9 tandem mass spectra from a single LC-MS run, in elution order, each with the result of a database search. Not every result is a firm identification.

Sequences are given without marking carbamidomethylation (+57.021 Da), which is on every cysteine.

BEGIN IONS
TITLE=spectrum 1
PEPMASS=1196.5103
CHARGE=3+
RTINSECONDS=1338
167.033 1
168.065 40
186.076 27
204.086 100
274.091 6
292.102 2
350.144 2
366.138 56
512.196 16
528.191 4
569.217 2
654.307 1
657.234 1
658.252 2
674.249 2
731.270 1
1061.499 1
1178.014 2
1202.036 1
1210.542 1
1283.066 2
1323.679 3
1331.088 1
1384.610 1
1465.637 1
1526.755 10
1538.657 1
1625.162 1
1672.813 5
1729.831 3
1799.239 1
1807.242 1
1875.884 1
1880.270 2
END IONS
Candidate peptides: unknown

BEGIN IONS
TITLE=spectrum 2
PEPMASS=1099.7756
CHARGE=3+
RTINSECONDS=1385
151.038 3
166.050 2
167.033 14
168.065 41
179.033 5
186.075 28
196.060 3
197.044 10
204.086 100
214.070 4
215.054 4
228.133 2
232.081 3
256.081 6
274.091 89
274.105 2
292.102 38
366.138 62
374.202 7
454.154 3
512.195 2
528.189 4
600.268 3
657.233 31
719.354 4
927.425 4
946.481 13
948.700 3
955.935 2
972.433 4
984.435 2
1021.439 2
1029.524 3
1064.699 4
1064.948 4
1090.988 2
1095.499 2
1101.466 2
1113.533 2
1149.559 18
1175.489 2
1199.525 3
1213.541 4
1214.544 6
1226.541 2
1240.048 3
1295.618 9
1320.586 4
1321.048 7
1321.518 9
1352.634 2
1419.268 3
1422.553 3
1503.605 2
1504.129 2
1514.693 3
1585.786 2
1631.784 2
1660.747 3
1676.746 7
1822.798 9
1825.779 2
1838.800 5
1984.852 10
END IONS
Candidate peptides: none found

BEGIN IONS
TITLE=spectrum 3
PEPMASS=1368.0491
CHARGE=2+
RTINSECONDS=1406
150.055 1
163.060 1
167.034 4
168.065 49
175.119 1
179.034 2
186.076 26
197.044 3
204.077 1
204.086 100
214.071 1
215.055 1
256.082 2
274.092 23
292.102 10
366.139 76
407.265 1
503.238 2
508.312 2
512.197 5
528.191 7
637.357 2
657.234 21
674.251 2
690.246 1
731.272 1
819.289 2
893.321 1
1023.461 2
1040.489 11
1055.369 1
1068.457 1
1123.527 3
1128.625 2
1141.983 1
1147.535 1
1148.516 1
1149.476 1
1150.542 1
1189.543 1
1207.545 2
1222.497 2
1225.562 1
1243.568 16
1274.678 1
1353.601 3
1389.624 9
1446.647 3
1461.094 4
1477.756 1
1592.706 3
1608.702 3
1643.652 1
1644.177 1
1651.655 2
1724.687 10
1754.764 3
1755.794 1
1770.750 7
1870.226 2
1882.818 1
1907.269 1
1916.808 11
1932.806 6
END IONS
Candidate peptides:
1. N[Glycan:HexNAc3Hex4Fuc1NeuAc1]SSDETFLK: 90%
Molecular formula: C109H175N15O65
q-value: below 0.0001
Peak assignments:
168.07 oxonium HexNAc-2H2O
186.08 oxonium HexNAc-H2O
204.09 oxonium HexNAc
274.09 oxonium NeuAc-H2O
292.10 oxonium NeuAc
366.14 oxonium HexHexNAc
407.27 y3+
508.31 y4+
512.20 oxonium HexHexNAcFuc
528.19 oxonium Hex2HexNAc
637.36 y5+
657.23 oxonium HexHexNAcNeuAc
1040.49 Y0+
1243.57 Y1+
1389.62 Y1+Fuc+
1446.65 Y2+
1592.71 Y2+Fuc+
1608.70 Y3+
1770.75 Y4+
1932.81 Y5+

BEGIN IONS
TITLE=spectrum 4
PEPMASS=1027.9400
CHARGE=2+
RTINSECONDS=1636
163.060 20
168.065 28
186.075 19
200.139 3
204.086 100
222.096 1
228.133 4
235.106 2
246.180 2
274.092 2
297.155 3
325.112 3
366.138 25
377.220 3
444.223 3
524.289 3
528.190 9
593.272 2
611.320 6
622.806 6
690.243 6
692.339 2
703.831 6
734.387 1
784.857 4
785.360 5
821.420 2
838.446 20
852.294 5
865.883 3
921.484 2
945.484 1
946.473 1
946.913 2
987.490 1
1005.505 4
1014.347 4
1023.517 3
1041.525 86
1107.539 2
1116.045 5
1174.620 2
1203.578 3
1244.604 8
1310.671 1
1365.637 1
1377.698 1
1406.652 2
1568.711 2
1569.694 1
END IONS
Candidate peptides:
1. N[Glycan:HexNAc2Hex5]ISFMVK: 90%
Molecular formula: C84H139N11O45S
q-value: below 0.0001
Peak assignments:
168.07 oxonium HexNAc-2H2O
186.08 oxonium HexNAc-H2O
200.14 a2+
204.09 oxonium HexNAc
228.13 b2+
235.11 int. SF
246.18 y2+
297.16 b3-H2O+
366.14 oxonium HexHexNAc
377.22 y3+
444.22 b4-H2O+
524.29 y4+
528.19 oxonium Hex2HexNAc
593.27 b5+
611.32 y5+
622.81 Y2++
692.34 b6+
703.83 Y3++
784.86 Y4++
785.36 Y4++ 13C
838.45 Y0+
865.88 Y5++
1041.53 Y1+
1244.60 Y2+
1406.65 Y3+
1568.71 Y4+

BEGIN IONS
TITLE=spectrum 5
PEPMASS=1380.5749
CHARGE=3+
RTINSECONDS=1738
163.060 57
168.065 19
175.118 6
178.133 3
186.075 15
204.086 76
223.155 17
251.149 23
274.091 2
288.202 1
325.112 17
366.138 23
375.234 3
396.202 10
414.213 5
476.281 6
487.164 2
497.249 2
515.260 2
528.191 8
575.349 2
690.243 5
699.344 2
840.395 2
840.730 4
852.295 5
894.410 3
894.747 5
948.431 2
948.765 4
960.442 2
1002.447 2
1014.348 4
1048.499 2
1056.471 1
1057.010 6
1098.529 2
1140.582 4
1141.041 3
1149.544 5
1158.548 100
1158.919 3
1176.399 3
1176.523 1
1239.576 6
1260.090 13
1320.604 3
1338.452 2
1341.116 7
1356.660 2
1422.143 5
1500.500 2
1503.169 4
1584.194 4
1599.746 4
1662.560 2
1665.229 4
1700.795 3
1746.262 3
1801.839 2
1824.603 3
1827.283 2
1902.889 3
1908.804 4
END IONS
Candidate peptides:
1. HLYTTTGGETDFTN[Glycan:HexNAc2Hex10]VTSLR: 90%
Molecular formula: C167H267N27O93
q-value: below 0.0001
Peak assignments:
168.07 oxonium HexNAc-2H2O
175.12 y1+
186.08 oxonium HexNAc-H2O
204.09 oxonium HexNAc
223.16 a2+
251.15 b2+
288.20 y2+
366.14 oxonium HexHexNAc
375.23 y3+
396.20 b3-H2O+
414.21 b3+
476.28 y4+
497.25 b4-H2O+
515.26 b4+
528.19 oxonium Hex2HexNAc
575.35 y5+
840.40 Y2+++
840.73 Y2+++ 13C
894.41 Y3+++
894.75 Y3+++ 13C
948.43 Y4+++
948.77 Y4+++ 13C
960.44 b9+
1002.45 Y5+++
1057.01 Y0++
1158.55 Y1++
1176.52 b11+
1260.09 Y2++
1341.12 Y3++
1422.14 Y4++
1503.17 Y5++

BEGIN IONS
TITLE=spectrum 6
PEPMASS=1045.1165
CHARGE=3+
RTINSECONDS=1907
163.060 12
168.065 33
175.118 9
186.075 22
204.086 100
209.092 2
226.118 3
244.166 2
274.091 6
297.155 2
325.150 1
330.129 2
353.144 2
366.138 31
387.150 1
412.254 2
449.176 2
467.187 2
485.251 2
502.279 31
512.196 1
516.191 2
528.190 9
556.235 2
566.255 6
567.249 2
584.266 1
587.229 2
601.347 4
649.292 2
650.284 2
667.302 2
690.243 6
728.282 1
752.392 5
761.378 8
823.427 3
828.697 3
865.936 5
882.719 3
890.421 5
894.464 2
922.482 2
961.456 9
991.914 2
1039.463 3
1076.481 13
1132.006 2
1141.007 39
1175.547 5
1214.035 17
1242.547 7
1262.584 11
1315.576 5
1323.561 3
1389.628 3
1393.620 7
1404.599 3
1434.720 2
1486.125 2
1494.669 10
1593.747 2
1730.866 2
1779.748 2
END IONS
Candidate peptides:
1. EPGSNVTMSVDAECVPMVR plus an N-glycan near 1054 Da; its composition is open, taking the precursor as the M+1 isotope peak: 90%
Peak assignments:
168.07 oxonium HexNAc-2H2O
175.12 y1+
186.08 oxonium HexNAc-H2O
204.09 oxonium HexNAc
209.09 b2-H2O+
353.14 b4-H2O+
366.14 oxonium HexHexNAc
467.19 b5-H2O+
485.25 y4-NH3+
502.28 y4+
528.19 oxonium Hex2HexNAc
566.26 b6-H2O+
584.27 b6+
601.35 y5+
667.30 b7-H2O+
761.38 y6+
828.70 Y2+++
882.72 Y3+++
890.42 y7+
961.46 y8+
1039.46 Y0++
1076.48 y9+
1141.01 Y1++
1175.55 y10+
1242.55 Y2++
1262.58 y11+
1323.56 Y3++
1393.62 y12+
1404.60 Y4++
1494.67 y13+
1593.75 y14+

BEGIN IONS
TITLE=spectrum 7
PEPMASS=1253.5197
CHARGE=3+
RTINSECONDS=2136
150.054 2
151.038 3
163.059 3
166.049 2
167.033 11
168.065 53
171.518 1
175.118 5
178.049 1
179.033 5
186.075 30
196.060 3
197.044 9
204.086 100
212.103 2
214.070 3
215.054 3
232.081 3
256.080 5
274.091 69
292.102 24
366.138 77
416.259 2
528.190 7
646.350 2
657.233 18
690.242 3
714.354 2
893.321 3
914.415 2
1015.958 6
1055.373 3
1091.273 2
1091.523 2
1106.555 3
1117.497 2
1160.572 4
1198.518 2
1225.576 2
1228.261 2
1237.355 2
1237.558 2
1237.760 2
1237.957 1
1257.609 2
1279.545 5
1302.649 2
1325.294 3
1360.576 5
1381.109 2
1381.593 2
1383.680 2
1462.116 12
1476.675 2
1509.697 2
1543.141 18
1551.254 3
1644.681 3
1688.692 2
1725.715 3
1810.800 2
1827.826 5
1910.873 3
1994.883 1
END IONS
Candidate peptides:
1. GTFTDCALANMTEQIR plus an N-glycan near 1931 Da; its composition is open: 90%
Peak assignments:
168.07 oxonium HexNAc-2H2O
175.12 y1+
186.08 oxonium HexNAc-H2O
204.09 oxonium HexNAc
366.14 oxonium HexHexNAc
416.26 y3+
528.19 oxonium Hex2HexNAc
646.35 y5+
914.42 Y0++
1015.96 Y1++
1117.50 Y2++
1198.52 Y3++
1279.55 Y4++
1360.58 Y5++
1827.83 Y0+

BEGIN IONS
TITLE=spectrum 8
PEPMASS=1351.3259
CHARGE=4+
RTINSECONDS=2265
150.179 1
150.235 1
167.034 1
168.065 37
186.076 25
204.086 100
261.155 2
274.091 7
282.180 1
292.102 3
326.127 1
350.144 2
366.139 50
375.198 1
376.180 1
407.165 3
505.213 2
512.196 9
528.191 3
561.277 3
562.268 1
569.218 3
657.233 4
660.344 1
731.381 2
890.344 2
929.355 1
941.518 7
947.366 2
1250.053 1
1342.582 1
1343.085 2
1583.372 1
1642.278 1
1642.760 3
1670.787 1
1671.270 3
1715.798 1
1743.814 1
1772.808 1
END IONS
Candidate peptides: unknown

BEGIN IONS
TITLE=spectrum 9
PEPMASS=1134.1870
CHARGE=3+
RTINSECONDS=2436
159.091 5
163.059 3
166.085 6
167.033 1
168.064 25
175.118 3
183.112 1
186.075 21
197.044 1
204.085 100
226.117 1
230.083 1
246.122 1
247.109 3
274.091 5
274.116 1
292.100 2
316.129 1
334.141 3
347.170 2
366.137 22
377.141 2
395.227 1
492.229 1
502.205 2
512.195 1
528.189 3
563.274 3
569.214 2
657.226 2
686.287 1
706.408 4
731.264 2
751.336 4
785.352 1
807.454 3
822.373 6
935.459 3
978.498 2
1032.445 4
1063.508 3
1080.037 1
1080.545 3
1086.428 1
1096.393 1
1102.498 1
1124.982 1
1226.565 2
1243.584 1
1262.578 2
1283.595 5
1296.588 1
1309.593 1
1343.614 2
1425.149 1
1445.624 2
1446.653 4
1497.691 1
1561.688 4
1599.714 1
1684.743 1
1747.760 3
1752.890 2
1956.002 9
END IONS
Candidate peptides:
1. AFQLWSNVTPLTFTK with an N-glycan of about 1648 Da, composition not settled: 90%
Peak assignments:
159.09 Imm-W
168.06 oxonium HexNAc-2H2O
186.08 oxonium HexNAc-H2O
204.09 oxonium HexNAc
246.12 int. WS-CO
274.12 int. WS
347.17 b3+
366.14 oxonium HexHexNAc
395.23 y3+
512.20 oxonium HexHexNAcFuc
528.19 oxonium Hex2HexNAc
706.41 y6+
807.45 y7+
978.50 Y1++
1080.04 Y2++
1080.55 Y2++ 13C
1956.00 Y1+

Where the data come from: Proteins were digested with trypsin. For these spectra the fragmentation method was HCD.